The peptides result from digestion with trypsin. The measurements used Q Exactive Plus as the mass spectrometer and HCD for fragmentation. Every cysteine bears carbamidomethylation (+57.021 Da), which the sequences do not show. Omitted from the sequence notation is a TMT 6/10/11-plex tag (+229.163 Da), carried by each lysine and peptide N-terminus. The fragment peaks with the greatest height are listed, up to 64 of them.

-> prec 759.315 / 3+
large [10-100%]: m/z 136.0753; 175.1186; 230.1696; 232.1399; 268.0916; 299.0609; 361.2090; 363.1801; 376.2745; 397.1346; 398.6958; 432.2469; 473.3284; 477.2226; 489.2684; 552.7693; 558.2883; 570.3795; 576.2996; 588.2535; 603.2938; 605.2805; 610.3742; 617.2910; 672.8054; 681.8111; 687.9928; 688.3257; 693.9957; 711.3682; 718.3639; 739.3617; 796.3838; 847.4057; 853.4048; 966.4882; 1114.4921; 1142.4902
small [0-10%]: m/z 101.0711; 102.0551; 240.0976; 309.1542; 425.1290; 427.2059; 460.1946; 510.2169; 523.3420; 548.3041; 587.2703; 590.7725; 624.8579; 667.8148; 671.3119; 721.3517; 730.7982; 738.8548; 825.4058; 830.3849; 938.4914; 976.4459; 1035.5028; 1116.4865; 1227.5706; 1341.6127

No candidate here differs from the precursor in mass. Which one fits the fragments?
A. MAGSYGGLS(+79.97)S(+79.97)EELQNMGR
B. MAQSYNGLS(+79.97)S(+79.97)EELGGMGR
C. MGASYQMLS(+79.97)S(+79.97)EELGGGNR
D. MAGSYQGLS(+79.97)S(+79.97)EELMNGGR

A

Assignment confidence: 0.99
What each peak is:
mz,ion
175.1186,y1
232.1399,y2
363.1801,y3
477.2226,y4
605.2805,y5
718.3639,y6
847.4057,y7
976.4459,y8
361.2090,b1
432.2469,b2
489.2684,b3
576.2996,b4
739.3617,b5
796.3838,b6
853.4048,b7
966.4882,b8
460.1946,y4-NH3
588.2535,y5-NH3
830.3849,y7-NH3
558.2883,b4-H2O
721.3517,b5-H2O
1035.5028,b9-H3PO4
548.3041,a4
711.3682,a5
825.4058,a7
938.4914,a8
101.0711,imm. Q
102.0551,imm. E
136.0753,imm. Y
230.1696,whole tag